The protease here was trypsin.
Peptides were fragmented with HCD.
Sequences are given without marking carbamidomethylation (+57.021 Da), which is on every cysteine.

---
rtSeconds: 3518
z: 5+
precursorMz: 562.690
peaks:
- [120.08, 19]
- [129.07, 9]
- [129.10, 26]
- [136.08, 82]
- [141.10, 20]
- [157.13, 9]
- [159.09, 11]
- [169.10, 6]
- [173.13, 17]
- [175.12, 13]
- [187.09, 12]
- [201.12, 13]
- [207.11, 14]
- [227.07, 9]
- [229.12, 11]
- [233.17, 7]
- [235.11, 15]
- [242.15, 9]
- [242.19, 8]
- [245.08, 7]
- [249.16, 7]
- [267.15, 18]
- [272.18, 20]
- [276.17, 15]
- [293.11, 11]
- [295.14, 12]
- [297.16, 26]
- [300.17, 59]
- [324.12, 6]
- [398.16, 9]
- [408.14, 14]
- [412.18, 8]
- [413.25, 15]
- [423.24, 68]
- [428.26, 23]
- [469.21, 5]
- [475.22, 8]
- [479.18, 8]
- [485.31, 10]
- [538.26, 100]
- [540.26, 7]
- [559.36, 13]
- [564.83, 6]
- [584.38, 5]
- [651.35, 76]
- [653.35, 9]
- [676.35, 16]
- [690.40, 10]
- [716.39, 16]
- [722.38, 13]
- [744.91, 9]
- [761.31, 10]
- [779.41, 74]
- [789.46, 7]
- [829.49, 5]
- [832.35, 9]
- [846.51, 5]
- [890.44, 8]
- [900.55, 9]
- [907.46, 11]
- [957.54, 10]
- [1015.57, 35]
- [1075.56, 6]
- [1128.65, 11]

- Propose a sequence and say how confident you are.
  1. LWLKPYVDLQAYEDPAQGALDFTR, very strong, 99%

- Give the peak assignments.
  y1 at 175.12, y2 at 276.17, y3 at 423.24, y4 at 538.26, y5 at 651.35, y6 at 722.38, y7 at 779.41, y8 at 907.46, y10 at 1075.56, b2 at 300.17, b3 at 413.25, b8 at 1015.57, b9 at 1128.65, b9(2+) at 564.83, y8-NH3 at 890.44, a2 at 272.18, int(GA) at 129.07, int(PA-CO) at 141.10, int(PA) at 169.10, int(DL-CO) at 201.12, int(AY-CO) at 207.11, int(ED-H2O) at 227.07, int(DL) at 229.12, int(AY) at 235.11, int(LQ) at 242.15, int(LK) at 242.19, int(ED) at 245.08, int(YE) at 293.11, int(PAQ) at 297.16, int(YED) at 408.14, int(DPAQ) at 412.18, int(PYVD) at 475.22, int(AYED) at 479.18, Imm-F at 120.08, Imm-Y at 136.08, Imm-W at 159.09